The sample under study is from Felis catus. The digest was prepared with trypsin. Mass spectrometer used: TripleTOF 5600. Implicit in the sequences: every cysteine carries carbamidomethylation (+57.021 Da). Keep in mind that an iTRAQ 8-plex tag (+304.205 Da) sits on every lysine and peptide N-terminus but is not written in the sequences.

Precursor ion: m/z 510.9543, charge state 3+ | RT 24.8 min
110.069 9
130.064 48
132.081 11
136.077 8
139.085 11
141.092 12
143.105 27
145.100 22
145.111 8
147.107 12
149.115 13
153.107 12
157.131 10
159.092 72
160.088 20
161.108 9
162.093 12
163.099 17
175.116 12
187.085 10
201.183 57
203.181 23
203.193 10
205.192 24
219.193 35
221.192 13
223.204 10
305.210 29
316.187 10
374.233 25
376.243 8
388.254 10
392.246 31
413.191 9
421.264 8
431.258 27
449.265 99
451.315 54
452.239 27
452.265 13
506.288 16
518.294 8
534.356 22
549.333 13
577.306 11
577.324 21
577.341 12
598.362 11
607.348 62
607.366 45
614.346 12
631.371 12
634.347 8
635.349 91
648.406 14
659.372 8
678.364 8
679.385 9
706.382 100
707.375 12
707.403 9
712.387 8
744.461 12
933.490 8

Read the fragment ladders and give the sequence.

A precursor at m/z 510.9543 with charge 3+ means a neutral mass of 1529.841 Da.

We read the y series from the C-terminus, starting from water plus a proton (19.018):
y1 451.315: +432.297 = K(+304.21)
y2 598.362: +147.047 = M(+15.99)
y3 712.387: +114.025 = N
Subtract the last y ion from the whole peptide (MH+): 818.46 = a stretch of undetermined residues

b series (read from the N-terminus; start 1.007, a proton):
b1 392.246: +391.239 = S with the terminal +304.21
b2 449.265: +57.019 = G
b3 635.349: +186.084 = W
b4 706.382: +71.033 = A

Joining the ladders at b 706.382 and y 712.387: 113.09 = L/I

Match = SGWALNM[Oxidation]K, mass (calc.) = 1529.849 Da. Caveat: nothing in these steps tells L from I.

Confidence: 0.99
Assigned peaks: y1 at 451.32, y2 at 598.36, y3 at 712.39, b1 at 392.25, b2 at 449.27, b3 at 635.35, b4 at 706.38, y2-CH4SO at 534.36, b2-H2O at 431.26, a2 at 421.26, a3 at 607.35, immonium W at 159.09, intact tag at 305.21